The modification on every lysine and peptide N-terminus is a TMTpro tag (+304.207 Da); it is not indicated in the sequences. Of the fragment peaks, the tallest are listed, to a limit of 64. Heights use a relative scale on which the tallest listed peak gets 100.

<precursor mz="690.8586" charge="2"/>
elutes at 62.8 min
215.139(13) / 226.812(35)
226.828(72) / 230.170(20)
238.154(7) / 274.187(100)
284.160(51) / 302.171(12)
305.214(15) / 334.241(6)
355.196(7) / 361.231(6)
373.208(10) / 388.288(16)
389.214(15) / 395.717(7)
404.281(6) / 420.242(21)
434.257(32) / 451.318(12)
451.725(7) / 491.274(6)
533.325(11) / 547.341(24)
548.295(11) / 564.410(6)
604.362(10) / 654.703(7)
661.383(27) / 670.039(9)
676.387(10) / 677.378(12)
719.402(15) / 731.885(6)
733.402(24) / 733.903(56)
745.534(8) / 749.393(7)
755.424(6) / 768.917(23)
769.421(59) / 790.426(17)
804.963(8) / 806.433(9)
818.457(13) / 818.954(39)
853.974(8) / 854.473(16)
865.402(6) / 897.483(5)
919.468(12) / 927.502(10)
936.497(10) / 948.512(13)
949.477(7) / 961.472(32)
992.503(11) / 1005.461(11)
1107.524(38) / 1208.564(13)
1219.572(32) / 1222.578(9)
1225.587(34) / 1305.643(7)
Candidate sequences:
#1 DLWSADDVR (0.99)
Molecular formula: C54[13C]7H94N14[15N]2O20
Calculated mass: 1379.7006 Da
Mass error: +1.5 ppm
Matched intensity: 23%
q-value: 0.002
Protein: Penicillin G acylase (Bd2313, Q6MKS0)
Residues: 489-497
Taxon: Bdellovibrio bacteriovorus
Stretches of unproven order: A5-D6, V8-R9
Identified fragments:
274.19 → y2
389.21 → y3
961.47 → y8
420.24 → b1
533.33 → b2
719.40 → b3
806.43 → b4
992.50 → b6
1107.52 → b7
305.21 → whole tag

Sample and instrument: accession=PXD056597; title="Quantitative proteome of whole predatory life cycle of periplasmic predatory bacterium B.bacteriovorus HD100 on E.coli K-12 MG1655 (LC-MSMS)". The biological material was derived from Bdellovibrio bacteriovorus HD100. Experimental condition: strain: HD100 and K-12 MG1655; material: cell pellet; genotype: wild type; medium: Ca/HEPES buffer. Peptides were produced with trypsin as the protease. MS used: Orbitrap Fusion Lumos.